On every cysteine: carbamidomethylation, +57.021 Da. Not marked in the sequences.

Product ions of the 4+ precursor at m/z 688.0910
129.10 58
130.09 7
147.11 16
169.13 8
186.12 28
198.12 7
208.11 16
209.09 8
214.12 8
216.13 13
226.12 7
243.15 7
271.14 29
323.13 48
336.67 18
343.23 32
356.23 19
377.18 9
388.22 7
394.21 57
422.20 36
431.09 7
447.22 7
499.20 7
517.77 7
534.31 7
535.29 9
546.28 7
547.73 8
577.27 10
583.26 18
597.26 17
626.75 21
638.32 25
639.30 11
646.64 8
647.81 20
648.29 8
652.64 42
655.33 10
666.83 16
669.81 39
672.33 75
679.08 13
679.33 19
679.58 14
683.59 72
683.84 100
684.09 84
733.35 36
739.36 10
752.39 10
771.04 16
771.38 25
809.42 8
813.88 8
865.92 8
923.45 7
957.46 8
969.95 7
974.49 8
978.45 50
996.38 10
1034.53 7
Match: QPNVIK[+114.0429]PEDHSESSLSSKPQGNEK
Estimated probability: 0.90
Modifications: a diglycine remnant of ubiquitin on K6
Theoretical neutral mass: 2748.3315 Da
Mass error: +1.2 ppm
Bonds covered: 10 of 23
From protein: Ammonium transporter (AMT1, A0A0F7SN95)
Position in protein: 463-486
Stretches of unproven order: Q1-P2, N3-V4, P7-E8, D9-H10, S11-L15, S16-K18, P19-Q20, G21-E23
Labelled peaks:
129.10 58 y(1)-H2O
130.09 7 y(1)-NH3
147.11 16 y(1)
169.13 8 n/a
186.12 28 internal NV-CO
198.12 7 a(2)
208.11 16 b(2)-H2O
209.09 8 b(2)-NH3
214.12 8 internal NV
216.13 13 internal SK
226.12 7 b(2)
243.15 7 n/a
271.14 29 n/a
323.13 48 b(3)-NH3
336.67 18 y(6)²⁺
343.23 32 n/a
356.23 19 internal IK[+114.0429]
377.18 9 n/a
388.22 7 n/a
394.21 57 n/a
422.20 36 b(4)-NH3
431.09 7 n/a
447.22 7 y(4)
499.20 7 n/a
517.77 7 n/a
534.31 7 b(5)-H2O
535.29 9 b(5)-NH3
546.28 7 n/a
547.73 8 n/a
577.27 10 y(16)³⁺
583.26 18 n/a
597.26 17 n/a
626.75 21 n/a
638.32 25 n/a
639.30 11 n/a
646.64 8 n/a
647.81 20 n/a
648.29 8 n/a
652.64 42 y(18)³⁺
655.33 10 n/a
666.83 16 n/a
669.81 39 n/a
672.33 75 y(6)
679.08 13 n/a
679.33 19 n/a
679.58 14 n/a
683.59 72 prec-H2O⁴⁺
683.84 100 prec-NH3⁴⁺
684.09 84 prec-NH3⁴⁺ 13C
733.35 36 y(19)³⁺
739.36 10 y(14)²⁺
752.39 10 n/a
771.04 16 y(20)³⁺
771.38 25 y(20)³⁺ 13C
809.42 8 n/a
813.88 8 n/a
865.92 8 n/a
923.45 7 n/a
957.46 8 y(9)-NH3
969.95 7 n/a
974.49 8 y(9)
978.45 50 y(18)²⁺
996.38 10 n/a
1034.53 7 n/a

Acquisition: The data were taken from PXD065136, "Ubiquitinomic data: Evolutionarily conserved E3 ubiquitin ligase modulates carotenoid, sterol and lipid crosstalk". The origin of the sample is Phaffia rhodozyma. Sample conditions: strain: CBS 6938; genotype: wild type; material: cells; time: 12 h culture; extract: K-ε-GG ubiquitin remnant peptide enrichment. For digestion, trypsin was used. Instrument and fragmentation method: Q Exactive HF-X, HCD.